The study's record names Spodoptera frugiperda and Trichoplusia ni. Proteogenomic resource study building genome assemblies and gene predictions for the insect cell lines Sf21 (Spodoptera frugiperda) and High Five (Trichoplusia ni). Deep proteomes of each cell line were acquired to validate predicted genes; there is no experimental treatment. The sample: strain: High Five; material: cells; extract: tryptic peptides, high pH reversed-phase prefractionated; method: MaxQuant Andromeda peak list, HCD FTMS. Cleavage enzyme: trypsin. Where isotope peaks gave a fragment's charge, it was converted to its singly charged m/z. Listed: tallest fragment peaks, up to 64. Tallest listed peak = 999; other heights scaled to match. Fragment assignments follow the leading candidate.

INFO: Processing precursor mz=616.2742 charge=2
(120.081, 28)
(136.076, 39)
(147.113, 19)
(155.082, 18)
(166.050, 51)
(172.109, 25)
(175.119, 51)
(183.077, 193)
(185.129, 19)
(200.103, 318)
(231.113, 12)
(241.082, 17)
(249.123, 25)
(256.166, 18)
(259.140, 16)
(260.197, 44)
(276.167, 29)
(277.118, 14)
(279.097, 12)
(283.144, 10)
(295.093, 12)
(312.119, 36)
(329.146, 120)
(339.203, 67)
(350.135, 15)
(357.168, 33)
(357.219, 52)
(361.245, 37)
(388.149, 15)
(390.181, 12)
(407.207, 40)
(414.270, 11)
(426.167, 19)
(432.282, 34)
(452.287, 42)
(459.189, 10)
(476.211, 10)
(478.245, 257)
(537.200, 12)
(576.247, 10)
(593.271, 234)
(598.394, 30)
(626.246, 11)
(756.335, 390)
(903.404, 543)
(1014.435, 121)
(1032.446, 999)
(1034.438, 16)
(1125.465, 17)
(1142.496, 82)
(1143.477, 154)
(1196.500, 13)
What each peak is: 175.12 [y1], 276.17 [y2], 407.21 [y3], 478.25 [y4], 593.27 [y5], 756.34 [y6], 903.40 [y7], 1032.45 [y8], 200.10 [b2], 329.15 [b3], 476.21 [b4], 259.14 [y2-NH3], 390.18 [y3-NH3], 576.25 [y5-NH3], 1014.44 [y8-H2O], 1142.50 [y9-H2O], 1143.48 [y9-NH3], 183.08 [b2-NH3], 312.12 [b3-NH3], 459.19 [b4-NH3], 172.11 [a2], 249.12 [internal EF-CO], 277.12 [internal EF], 279.10 [internal YD], 350.14 [internal YDA], 426.17 [internal FYD], 120.08 [immonium F], 136.08 [immonium Y]
What it could be:
1. AQEFYDAMTR - 0.99
Modified residues: none; Calculated mass: 1230.5339 Da; Matched intensity: 86%; Bond coverage: 8 of 9; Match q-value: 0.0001; Neutral mass: 1230.534 Da